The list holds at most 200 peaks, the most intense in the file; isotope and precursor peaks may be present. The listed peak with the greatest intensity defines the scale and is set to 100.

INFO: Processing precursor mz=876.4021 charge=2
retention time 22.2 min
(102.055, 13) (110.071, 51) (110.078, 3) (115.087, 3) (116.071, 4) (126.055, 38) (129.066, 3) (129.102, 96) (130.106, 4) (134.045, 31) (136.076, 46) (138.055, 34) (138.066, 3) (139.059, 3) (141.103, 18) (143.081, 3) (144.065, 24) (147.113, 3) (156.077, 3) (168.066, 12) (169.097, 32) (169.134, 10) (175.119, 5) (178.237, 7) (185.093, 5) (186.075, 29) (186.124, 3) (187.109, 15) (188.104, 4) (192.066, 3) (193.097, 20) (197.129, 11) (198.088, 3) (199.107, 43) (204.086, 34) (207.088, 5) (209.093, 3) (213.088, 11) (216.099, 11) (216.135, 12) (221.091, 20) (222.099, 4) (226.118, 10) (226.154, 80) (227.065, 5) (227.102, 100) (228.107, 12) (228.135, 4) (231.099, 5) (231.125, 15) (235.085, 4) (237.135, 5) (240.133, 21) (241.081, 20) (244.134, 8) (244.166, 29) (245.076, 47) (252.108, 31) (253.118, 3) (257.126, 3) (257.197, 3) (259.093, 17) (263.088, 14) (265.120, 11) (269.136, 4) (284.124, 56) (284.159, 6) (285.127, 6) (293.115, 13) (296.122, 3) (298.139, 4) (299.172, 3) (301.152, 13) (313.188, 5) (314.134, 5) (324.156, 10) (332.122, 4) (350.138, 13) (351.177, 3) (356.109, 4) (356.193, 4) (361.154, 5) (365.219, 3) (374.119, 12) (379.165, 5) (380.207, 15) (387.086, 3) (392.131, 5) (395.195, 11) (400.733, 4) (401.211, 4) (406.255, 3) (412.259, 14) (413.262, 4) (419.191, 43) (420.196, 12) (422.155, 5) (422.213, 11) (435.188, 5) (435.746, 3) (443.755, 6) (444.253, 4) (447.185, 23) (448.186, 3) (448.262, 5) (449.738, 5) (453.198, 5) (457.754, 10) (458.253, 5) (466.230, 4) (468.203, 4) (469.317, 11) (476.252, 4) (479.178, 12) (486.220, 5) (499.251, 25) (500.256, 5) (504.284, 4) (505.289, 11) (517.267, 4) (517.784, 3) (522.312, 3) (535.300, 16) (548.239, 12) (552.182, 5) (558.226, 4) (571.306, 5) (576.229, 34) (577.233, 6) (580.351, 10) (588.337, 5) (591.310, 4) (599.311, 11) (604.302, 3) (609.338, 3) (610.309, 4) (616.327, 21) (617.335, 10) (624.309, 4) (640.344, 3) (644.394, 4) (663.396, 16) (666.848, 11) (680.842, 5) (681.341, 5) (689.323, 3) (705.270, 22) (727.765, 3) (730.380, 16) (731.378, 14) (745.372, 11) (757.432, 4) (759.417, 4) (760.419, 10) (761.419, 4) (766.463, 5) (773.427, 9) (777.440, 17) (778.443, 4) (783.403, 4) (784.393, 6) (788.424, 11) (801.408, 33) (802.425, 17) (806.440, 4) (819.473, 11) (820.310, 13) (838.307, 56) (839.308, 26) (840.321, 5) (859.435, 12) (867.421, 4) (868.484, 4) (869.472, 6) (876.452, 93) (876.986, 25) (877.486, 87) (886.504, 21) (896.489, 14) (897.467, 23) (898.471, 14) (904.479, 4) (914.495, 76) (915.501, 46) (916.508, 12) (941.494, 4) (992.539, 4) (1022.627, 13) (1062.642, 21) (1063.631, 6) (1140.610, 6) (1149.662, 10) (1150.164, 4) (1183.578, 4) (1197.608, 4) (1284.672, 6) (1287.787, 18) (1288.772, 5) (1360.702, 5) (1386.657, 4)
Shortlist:
* HNKHVNALPEGYEED, very high, 99%
PTMs: none
Intensity explained: 35%
Bond coverage: 12 of 14
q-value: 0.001
Residues the ladder does not order: H1-N2, P9-E10
Matched peaks:
914.50: b(8)
284.12: int. PEG
838.31: y(7)
110.07: imm. H
245.08: y(2)-18
136.08: imm. Y
915.50: b(8) 13C
576.23: int. PEGYE
801.41: b(7)
252.11: b(2)
134.05: y(1)
839.31: y(7) 13C
499.25: b(4)-18
897.47: b(8)-17
705.27: int. PEGYEE
886.50: a(8)
616.33: b(5)
730.38: b(6)
380.21: b(3)
263.09: y(2)
896.49: b(8)-18
731.38: b(6) 13C
898.47: b(8)-17 13C
820.31: y(7)-18
350.14: int. EGY
102.06: imm. E
916.51: b(8) 13C2
479.18: int. EGYE
374.12: y(3)-18
599.31: b(11)^2
745.37: b(13)^2
422.21: int. HVNA
457.75: b(8)^2
617.34: b(5) 13C
285.13: int. PEG 13C
1140.61: b(10)
784.39: b(7)-17
577.23: int. PEGYE 13C
458.25: b(8)^2 13C
680.84: b(12)^2
500.26: b(4)-18 13C
681.34: b(12)^2 13C
1360.70: b(12)
588.34: a(5)
422.16: int. YEE
392.13: y(3)
332.12: int. EGY-18
401.21: b(7)^2
517.27: b(4)
235.09: b(2)-17
783.40: b(7)-18
1197.61: b(11)
299.17: int. NAL
351.18: int. HVN

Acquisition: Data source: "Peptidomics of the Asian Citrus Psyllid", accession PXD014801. Biological source: Diaphorina citri. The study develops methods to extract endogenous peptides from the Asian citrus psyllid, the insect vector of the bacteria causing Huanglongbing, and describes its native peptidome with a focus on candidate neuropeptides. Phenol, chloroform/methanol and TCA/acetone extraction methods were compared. A protease was not used on the sample before the peptides were measured. Note that the instrument was Orbitrap Fusion Lumos.